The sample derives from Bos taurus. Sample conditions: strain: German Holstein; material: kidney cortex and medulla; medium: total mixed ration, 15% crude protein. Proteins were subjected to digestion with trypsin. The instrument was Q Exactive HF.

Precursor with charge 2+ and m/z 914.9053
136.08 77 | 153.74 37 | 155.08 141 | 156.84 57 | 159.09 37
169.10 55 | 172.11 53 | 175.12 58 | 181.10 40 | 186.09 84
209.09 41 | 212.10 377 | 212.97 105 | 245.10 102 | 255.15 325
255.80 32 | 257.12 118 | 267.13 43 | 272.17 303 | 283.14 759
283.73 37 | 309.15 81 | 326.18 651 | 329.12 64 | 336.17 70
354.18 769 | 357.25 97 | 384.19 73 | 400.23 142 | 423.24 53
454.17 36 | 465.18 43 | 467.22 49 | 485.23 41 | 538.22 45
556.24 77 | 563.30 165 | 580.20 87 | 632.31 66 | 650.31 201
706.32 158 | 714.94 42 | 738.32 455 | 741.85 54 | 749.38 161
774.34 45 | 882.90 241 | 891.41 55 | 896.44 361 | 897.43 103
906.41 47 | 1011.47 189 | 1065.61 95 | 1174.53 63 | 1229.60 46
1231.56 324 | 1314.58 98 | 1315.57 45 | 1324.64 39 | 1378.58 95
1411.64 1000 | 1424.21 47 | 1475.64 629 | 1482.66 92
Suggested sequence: PGGAAPM[Oxidation]GYDFWYQPR
Estimated confidence: 0.98
PTMs: oxidation on M7 | Molecular formula: C85H113N21O23S | Calculated mass: 1827.8039 Da | Share of listed intensity explained: 77% | Cleavages seen: 14 of 15 | Source protein: Methanethiol oxidase (SELENBP1, Q2KJ32) | Protein's organism: Bos taurus | Neutral mass: 1827.796 Da | Cleavage: one end was not made by the enzyme | Order not shown by the fragments: P1-G2
Fragment assignments: 175.12 y1; 272.17 y2; 400.23 y3; 563.30 y4; 749.38 y5; 896.44 y6; 1011.47 y7; 1174.53 y8; 1231.56 y9; 1378.58 y10; 1475.64 y11; 738.32 y11 2+; 155.08 b2; 212.10 b3; 283.14 b4; 354.18 b5; 255.15 y2-NH3; 1411.64 y11-CH4SO; 706.32 y11-CH4SO 2+; 336.17 b5-H2O; 326.18 a5; 169.10 int(AP); 186.09 int(GGA); 245.10 int(PM[Oxidation]); 257.12 int(GGAA); 465.18 int(PM[Oxidation]GY); 580.20 int(PM[Oxidation]GYD); 136.08 Y immonium; 159.09 W immonium